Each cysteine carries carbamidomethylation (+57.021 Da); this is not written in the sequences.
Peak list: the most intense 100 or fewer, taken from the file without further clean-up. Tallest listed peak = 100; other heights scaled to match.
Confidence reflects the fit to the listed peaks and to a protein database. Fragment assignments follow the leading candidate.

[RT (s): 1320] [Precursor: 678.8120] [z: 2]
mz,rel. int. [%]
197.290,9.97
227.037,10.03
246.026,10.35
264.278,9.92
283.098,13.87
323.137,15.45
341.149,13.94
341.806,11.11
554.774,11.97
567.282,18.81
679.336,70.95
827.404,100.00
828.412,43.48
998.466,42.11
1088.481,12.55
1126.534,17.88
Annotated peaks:
  341.149 b3-H2O
  567.282 y5
  827.404 y7
  828.412 y7 13C
  998.466 y9
  1126.534 y10
Match: ETQGNPYYASAR
Confidence: 0.90
Precursor mass error: -0.8 ppm
Matched intensity: 57%
Bond coverage: 4 of 11
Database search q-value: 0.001
Species: Legionella pneumophila
Peptide ends: one end was not made by the enzyme
Order not fixed by the main ion series: E1-T2, G4-N5, P6-Y7, Y8-R12

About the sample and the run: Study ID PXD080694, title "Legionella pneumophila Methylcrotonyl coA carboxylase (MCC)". The study covers Legionella pneumophila subsp. pneumophila and Legionella pneumophila subsp. pneumophila str. Philadelphia 1. Proteins were cut into peptides with trypsin. The mass spectrometer used for acquisition was Orbitrap Exploris 240.